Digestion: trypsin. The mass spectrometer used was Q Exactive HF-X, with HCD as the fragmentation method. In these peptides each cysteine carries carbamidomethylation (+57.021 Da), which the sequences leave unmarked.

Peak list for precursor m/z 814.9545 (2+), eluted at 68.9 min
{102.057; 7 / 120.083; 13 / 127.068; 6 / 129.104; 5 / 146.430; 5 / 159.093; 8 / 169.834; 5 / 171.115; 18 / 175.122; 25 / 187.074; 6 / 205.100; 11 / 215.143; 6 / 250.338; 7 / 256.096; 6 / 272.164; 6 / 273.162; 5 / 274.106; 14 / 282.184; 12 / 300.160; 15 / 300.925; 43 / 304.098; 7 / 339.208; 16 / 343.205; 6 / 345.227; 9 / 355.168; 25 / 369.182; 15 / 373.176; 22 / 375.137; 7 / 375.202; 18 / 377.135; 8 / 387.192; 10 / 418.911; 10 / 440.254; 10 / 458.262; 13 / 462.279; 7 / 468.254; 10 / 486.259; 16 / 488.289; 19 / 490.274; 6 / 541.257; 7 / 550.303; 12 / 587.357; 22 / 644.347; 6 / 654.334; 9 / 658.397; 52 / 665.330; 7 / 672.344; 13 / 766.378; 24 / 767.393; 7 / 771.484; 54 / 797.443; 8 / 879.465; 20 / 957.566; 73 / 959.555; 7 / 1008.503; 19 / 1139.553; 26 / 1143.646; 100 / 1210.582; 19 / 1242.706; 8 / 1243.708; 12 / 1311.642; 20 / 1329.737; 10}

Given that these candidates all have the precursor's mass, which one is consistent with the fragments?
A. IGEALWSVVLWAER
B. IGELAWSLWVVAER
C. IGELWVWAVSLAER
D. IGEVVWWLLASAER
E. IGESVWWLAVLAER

(E)
Series b and y, matched ions: 5 for A, 5 for B, 6 for C, 5 for D and 15 for E.

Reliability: high, 99%
Peak labels:
175.122  y1
375.202  y3
488.289  y4
587.357  y5
658.397  y6
771.484  y7
957.566  y8
1143.646  y9
1242.706  y10
1329.737  y11
171.115  b2
300.160  b3
387.192  b4
486.259  b5
672.344  b6
369.182  b4-H2O
468.254  b5-H2O
654.334  b6-H2O
272.164  a3
644.347  a6
187.074  internal GE
256.096  internal GES-H2O
274.106  internal GES
373.176  internal GESV
102.057  imm. E
159.093  imm. W
Probable second peptide in the scan: FGITAMEITDEVFR, 2+, precursor 814.91. Ions: b2 205.100, b5 490.274, y4 550.303, y5 665.330, y6 766.378, y7 879.465, y9 1139.553, y11 1311.642